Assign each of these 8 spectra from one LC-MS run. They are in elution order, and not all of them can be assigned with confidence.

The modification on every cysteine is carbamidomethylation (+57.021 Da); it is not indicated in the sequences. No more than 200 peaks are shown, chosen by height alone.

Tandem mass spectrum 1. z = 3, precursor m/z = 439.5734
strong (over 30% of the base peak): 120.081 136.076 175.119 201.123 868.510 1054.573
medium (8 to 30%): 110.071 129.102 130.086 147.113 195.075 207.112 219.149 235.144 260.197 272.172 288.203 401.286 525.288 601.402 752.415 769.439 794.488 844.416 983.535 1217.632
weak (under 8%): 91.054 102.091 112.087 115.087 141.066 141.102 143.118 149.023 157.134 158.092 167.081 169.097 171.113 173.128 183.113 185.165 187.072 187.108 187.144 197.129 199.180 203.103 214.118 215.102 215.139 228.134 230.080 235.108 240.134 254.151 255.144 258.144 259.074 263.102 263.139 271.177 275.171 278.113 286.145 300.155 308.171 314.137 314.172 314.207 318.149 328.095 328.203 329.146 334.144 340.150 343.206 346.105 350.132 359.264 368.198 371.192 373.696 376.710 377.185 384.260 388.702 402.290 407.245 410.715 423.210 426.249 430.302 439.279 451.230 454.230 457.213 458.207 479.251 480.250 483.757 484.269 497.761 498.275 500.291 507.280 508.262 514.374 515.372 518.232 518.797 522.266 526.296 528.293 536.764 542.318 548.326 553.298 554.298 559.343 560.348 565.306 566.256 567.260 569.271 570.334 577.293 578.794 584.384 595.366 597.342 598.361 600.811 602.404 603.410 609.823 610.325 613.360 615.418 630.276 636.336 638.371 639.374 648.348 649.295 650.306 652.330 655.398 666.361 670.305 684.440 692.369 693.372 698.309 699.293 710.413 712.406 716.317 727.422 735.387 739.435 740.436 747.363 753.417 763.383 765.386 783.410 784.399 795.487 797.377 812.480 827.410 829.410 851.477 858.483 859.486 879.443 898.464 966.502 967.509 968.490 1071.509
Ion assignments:
mz,ion
112.087,immonium R-NH3
136.076,immonium Y
158.092,y1-NH3
175.119,y1
187.072,int. AD
187.108,int. DV-CO
207.112,int. YA-CO
214.118,int. VN
215.102,int. DV
228.134,int. NL
235.108,int. YA
235.144,a2
255.144,y2-NH3
263.139,b2
272.172,y2
328.203,y5²⁺
329.146,int. DVN
350.132,int. YAD
376.710,y6-NH3²⁺
426.249,y7-NH3²⁺
483.757,y8-NH3²⁺
498.275,int. NLNR
525.288,y4-NH3
526.296,y4-NH3 isotope
542.318,y4
600.811,y10-NH3²⁺
638.371,y5-NH3
639.374,y5-NH3 isotope
655.398,y5
752.415,y6-NH3
753.417,y6-NH3 isotope
769.439,y6
851.477,y7-NH3
868.510,y7
966.502,y8-NH3
967.509,y8-NH3 isotope
983.535,y8
1054.573,y9
1217.632,y10
Leading candidate: VYADVNLNRPR - 99%
Formula: C57H93N19O17
Precursor error: -1.0 ppm
Share of listed intensity explained: 43%
Bond coverage: 9 of 10
Source protein: non-specific serine/threonine protein kinase (G4VR11)
Neutral mass: 1315.698 Da

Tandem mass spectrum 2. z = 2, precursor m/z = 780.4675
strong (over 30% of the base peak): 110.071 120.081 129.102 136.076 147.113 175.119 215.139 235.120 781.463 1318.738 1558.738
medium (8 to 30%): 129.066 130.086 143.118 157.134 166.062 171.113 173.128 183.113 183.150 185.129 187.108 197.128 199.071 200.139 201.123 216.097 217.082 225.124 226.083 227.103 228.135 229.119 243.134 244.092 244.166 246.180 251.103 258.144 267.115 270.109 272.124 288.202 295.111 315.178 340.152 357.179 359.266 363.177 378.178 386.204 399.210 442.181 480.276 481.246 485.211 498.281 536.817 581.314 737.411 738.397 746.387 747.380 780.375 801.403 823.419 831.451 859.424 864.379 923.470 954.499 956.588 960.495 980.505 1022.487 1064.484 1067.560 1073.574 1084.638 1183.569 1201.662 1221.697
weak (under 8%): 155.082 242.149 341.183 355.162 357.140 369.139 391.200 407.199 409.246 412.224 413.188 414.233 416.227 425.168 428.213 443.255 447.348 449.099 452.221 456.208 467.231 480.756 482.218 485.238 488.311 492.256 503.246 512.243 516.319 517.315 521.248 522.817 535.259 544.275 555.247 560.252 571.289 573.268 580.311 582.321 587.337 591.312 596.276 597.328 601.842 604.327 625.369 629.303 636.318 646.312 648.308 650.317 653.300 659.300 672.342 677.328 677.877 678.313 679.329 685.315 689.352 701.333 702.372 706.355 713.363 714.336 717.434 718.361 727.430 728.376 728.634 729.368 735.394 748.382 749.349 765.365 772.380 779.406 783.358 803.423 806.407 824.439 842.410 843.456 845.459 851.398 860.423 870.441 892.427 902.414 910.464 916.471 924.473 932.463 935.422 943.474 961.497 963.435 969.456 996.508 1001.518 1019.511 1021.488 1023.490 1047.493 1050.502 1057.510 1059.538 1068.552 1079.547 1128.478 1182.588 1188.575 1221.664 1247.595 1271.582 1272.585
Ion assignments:
mz,ion
110.071,immonium H
129.102,y1-H2O
130.086,y1-NH3
147.113,y1
246.180,y2
359.266,y3
480.276,b8²⁺
488.311,y4
536.817,b9²⁺
587.337,b5-NH3
717.434,b6
1084.638,y9
1201.662,b10
1221.697,y10
1318.738,y11
Leading candidate: KLPHQLQNLEIVK - 99%
Formula: C71H122N20O19
Precursor error: +0.6 ppm
Share of listed intensity explained: 18%
Bond coverage: 9 of 12
Source protein: LLGL domain-containing protein (A0A5K4FD99)
Neutral mass: 1558.920 Da

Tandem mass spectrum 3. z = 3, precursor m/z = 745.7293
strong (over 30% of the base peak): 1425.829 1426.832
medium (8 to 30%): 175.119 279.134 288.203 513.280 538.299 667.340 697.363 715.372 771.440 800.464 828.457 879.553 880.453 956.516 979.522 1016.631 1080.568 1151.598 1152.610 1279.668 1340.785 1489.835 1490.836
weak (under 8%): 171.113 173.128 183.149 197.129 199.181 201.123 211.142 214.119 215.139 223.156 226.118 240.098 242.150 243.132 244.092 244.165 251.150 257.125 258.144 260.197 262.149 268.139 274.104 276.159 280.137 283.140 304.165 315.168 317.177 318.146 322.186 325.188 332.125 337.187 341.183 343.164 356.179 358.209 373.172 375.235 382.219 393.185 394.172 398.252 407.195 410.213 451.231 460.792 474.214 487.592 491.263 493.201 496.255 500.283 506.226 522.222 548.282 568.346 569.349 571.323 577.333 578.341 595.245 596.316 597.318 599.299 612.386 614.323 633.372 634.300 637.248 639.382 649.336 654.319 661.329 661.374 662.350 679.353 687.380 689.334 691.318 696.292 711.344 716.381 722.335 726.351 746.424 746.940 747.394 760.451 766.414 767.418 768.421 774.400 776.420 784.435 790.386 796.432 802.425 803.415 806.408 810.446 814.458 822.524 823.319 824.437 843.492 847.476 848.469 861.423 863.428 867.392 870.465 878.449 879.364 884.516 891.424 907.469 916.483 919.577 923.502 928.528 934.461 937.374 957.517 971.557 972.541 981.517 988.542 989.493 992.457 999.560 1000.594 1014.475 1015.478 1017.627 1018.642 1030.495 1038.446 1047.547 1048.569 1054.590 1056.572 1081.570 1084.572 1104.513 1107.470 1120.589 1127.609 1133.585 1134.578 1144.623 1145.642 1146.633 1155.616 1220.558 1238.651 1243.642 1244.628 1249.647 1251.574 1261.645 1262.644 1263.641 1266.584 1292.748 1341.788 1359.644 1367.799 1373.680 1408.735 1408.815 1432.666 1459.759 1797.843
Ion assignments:
mz,ion
175.119,y1
242.150,int. VAA
262.149,y2
315.168,int. TVN
358.209,y3-NH3
375.235,y3
398.252,b4
496.255,b5-NH3
506.226,int. NVEY
513.280,b5
538.299,y4
596.316,b6-H2O
597.318,b6-H2O isotope
614.323,b6
649.336,y5-H2O
667.340,y5
687.380,a7
697.363,b7-H2O
715.372,b7
716.381,b7 isotope
766.414,y6
767.418,y6 isotope
768.421,y6 2nd isotope
800.464,a8
802.425,y14-H2O²⁺
810.446,b8-H2O
828.457,b8
863.428,y7-NH3
880.453,y7
956.516,b9
957.517,b9 isotope
979.522,y8
1080.568,y9
1081.570,y9 isotope
1084.572,b10
1133.585,y10-H2O
1151.598,y10
1152.610,y10 isotope
1155.616,b11
1238.651,b12-H2O
1261.645,y11-H2O
1262.644,y11-NH3
1263.641,y11-NH3 isotope
1279.668,y11
Leading candidate: RVAADTTLQQATVNVEYISR - 99%
Formula: C95H159N29O33
Precursor error: +0.3 ppm
Share of listed intensity explained: 31%
Bond coverage: 16 of 19
Source protein: Guanine nucleotide-binding protein subunit beta (G4VA12)
Neutral mass: 2234.166 Da

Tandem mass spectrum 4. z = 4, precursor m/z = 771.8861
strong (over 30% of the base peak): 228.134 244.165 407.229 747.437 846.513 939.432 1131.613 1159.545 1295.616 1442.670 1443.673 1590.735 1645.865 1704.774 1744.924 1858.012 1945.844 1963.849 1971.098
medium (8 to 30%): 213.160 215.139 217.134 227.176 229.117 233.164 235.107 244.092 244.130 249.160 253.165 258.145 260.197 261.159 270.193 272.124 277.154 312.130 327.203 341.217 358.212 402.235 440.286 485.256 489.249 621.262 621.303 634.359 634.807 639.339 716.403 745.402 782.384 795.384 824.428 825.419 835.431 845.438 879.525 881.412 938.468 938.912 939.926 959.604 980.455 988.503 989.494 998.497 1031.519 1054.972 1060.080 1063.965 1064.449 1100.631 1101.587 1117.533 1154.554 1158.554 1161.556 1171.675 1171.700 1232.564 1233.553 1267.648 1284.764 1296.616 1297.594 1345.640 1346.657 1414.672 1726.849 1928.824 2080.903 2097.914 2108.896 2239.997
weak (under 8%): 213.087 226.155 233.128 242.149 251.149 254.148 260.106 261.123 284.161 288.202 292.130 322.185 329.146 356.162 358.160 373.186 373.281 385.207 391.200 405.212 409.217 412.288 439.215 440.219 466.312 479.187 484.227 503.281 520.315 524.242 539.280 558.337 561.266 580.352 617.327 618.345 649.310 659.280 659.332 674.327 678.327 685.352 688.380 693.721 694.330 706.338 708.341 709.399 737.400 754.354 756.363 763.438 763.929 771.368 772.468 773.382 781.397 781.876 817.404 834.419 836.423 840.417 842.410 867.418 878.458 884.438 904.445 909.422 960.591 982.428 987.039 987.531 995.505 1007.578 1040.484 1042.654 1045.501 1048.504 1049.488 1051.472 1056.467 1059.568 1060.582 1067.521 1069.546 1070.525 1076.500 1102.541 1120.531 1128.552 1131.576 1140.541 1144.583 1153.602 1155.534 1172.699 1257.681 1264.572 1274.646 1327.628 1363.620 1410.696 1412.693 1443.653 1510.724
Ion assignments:
mz,ion
226.155,y2-H2O
244.165,y2
253.165,b2-NH3
270.193,b2
327.203,int. VLN
341.217,int. LNI
391.200,int. NIY
407.229,y3
440.286,int. IVLN
466.312,b4
503.281,y4-NH3
520.315,y4
580.352,b5
617.327,y5-NH3
634.359,y5
709.399,b6
747.437,y6
795.384,b13²⁺
846.513,y7
938.468,b8
959.604,y8
1054.972,b18-NH3²⁺
1140.541,b10-H2O
1158.554,b10
1295.616,b11
1296.616,b11 isotope
1412.693,b24-NH3²⁺
1442.670,b12
1443.673,b12 isotope
1945.844,b17-NH3
2108.896,b18-NH3
Leading candidate: IRPVNENDYGHFFNGDSYIVLNIYPK - 90%
Formula: C143H206N36O41
Precursor error: +0.4 ppm
Share of listed intensity explained: 28%
Bond coverage: 16 of 25
Source protein: Putative gelsolin (A0A3Q0KUI2)
Neutral mass: 3083.515 Da

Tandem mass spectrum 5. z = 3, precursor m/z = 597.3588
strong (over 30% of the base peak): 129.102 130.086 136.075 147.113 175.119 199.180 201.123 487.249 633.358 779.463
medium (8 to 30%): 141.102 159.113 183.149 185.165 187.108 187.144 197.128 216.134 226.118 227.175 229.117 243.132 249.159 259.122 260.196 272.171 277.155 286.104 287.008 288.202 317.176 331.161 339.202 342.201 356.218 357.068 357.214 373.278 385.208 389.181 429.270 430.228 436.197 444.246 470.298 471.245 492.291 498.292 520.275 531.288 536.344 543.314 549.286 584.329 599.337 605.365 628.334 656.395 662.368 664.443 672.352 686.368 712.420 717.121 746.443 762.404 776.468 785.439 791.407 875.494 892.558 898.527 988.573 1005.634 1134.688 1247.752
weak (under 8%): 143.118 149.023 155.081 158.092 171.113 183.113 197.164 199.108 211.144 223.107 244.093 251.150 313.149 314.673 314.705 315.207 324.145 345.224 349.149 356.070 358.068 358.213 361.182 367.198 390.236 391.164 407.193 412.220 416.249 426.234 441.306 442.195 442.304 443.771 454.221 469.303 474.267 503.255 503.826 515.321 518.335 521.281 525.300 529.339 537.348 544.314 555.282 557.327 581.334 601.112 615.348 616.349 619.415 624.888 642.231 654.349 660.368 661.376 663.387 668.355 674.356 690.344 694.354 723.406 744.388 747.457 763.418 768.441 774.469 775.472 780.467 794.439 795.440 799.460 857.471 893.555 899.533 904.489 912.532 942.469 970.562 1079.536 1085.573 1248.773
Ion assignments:
mz,ion
129.102,y1-H2O
130.086,y1-NH3
136.075,immonium Y
147.113,y1
159.113,a2
187.108,b2
187.144,y3²⁺
260.196,y2
313.149,int. SKD-H2O
315.207,b3
331.161,int. SKD
342.201,int. DIL
356.218,int. ILE
357.214,int. KDI
373.278,y3
390.236,y6²⁺
407.193,int. DKY
412.220,b4-H2O
430.228,b4
444.246,int. SKDI
469.303,int. ILEL
470.298,int. KDIL
471.245,int. DILE
515.321,a5
518.335,y4-H2O
520.275,int. IDKY
521.281,int. IDKY isotope
525.300,b5-H2O
536.344,y4
537.348,y4 isotope
543.314,b5
544.314,b5 isotope
656.395,b6
664.443,y5
779.463,y6
780.467,y6 isotope
785.439,b7
892.558,y7
893.555,y7 isotope
898.527,b8
899.533,b8 isotope
1005.634,y8
1134.688,y9
1247.752,y10
Leading candidate: VSKDILELIDKYLIK - 99%
Formula: C84H144N18O24
Precursor error: -3.1 ppm
Share of listed intensity explained: 43%
Bond coverage: 13 of 14
Source protein: 14-3-3 epsilon (Q9U491)
Neutral mass: 1789.055 Da

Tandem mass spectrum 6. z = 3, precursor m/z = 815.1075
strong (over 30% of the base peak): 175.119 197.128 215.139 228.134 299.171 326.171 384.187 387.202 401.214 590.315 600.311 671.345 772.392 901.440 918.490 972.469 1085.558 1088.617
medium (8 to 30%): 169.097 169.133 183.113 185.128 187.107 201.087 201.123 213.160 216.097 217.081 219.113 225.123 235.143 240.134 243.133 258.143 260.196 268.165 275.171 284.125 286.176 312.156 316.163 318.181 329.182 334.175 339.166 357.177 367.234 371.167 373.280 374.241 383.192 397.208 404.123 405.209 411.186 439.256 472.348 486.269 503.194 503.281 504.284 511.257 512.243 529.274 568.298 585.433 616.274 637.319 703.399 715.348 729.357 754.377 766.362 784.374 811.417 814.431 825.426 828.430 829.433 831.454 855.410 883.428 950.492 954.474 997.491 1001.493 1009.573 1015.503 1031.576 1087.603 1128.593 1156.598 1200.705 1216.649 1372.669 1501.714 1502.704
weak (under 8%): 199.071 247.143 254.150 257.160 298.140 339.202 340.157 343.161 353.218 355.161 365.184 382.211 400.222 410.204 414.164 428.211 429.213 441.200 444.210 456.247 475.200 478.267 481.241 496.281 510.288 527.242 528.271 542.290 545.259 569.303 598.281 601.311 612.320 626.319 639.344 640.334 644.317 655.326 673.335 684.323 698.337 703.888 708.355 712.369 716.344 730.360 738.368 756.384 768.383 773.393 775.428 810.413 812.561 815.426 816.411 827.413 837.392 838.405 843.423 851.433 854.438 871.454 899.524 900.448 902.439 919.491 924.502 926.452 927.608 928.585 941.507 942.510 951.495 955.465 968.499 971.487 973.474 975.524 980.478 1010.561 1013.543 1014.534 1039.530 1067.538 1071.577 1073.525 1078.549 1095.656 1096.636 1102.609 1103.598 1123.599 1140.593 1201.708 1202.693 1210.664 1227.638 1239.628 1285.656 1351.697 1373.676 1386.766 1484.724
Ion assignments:
mz,ion
228.134,b2
257.160,y2-H2O
258.143,y2-NH3
268.165,int. ALT-H2O
275.171,y2
286.176,int. ALT
299.171,b3
329.182,int. ISQ
339.166,int. EVQ-H2O
357.177,int. EVQ
374.241,y3
400.222,int. NALT
444.210,int. SEVQ
496.281,b5-NH3
503.281,y4
590.315,y5
600.311,y11-NH3²⁺
703.399,y6
831.454,y7
871.454,b9
918.490,y8
919.491,y8 isotope
997.491,b11-H2O
1014.534,y9-NH3
1015.503,b11
1031.576,y9
1102.609,y10
1128.593,b12
1156.598,y23-H2O²⁺
1216.649,y11
Leading candidate: INALTGATESGLVNAISQISEVQK - 99%
Formula: C104H179N29O38
Precursor error: +1.7 ppm
Share of listed intensity explained: 22%
Bond coverage: 15 of 23
Source protein: serine--tRNA ligase (G4VIZ9)
Neutral mass: 2442.301 Da

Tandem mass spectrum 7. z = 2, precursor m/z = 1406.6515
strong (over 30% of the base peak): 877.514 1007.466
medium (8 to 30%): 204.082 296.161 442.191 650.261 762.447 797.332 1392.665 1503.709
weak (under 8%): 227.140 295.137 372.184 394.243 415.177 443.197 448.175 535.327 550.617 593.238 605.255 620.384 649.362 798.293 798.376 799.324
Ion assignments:
mz,ion
227.140,b2
296.161,b3-H2O
442.191,int. PSQE
443.197,int. PSQE isotope
593.238,y5
605.255,int. PSQEY
650.261,y6
797.332,y7
1007.466,y9
1392.665,y13
1503.709,y14-NH3
Leading candidate: (ac)-ALSTPSQEYSWQGTNLPLFGSDEDK - 90%
Formula: C124H182N30O45
Precursor error: +0.3 ppm
Share of listed intensity explained: 67%
Bond coverage: 6 of 24
Source protein: Putative gelsolin (A0A3Q0KUI2)
Neutral mass: 2811.288 Da

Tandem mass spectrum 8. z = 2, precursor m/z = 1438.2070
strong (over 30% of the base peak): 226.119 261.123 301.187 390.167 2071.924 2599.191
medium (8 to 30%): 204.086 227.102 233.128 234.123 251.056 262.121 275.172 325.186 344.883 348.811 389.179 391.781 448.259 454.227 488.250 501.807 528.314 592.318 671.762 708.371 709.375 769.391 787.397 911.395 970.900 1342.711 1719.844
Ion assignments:
mz,ion
226.119,int. PGA
233.128,a2
261.123,b2
301.187,y3
325.186,int. PGAV
390.167,b3
448.259,y4
454.227,int. PGAVE
708.371,y6
709.375,y6 isotope
Leading candidate: YPEIPGAVEYGITSDDLFSLPYFPGK - 60%
Neutral mass: 2874.399 Da

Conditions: Species of origin: Schistosoma mansoni. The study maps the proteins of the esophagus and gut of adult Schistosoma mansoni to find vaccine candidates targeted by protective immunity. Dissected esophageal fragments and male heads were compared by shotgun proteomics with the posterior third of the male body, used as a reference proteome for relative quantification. Conditions of this sample: material: male posterior third (back end); time: adult, 45 days after mouse infection; sex: male. Proteins were digested with trypsin.